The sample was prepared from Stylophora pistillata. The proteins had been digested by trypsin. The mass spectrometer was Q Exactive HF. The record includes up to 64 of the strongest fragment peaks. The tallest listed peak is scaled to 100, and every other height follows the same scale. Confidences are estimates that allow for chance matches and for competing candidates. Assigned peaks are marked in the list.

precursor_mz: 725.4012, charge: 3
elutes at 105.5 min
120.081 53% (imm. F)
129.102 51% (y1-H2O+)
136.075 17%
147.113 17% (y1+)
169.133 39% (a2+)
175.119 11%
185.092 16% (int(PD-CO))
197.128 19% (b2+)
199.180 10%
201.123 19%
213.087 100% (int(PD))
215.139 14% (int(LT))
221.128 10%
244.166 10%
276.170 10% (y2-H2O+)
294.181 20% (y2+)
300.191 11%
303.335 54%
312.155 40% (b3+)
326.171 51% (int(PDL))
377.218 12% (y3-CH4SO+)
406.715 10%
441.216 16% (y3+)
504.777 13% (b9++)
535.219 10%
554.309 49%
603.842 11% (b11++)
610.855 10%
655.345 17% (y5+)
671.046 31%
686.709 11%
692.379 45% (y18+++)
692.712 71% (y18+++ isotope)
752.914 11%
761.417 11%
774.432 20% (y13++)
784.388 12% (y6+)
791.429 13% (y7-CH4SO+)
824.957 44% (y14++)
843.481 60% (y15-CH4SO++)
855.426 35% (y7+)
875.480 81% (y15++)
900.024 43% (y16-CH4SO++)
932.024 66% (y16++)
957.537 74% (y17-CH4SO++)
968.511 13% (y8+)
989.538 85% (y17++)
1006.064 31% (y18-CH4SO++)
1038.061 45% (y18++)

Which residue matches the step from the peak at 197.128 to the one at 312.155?
Difference 115.027, in line with aspartate (D) (residue mass 115.027).

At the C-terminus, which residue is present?
Lysine (K)

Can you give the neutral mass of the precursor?
Result 2173.182 Da; calc: (m/z − 1.00728) × 3.

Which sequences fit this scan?
VPDLTTQRPVVIAETIM(+15.99)FK
Assignment confidence: 0.99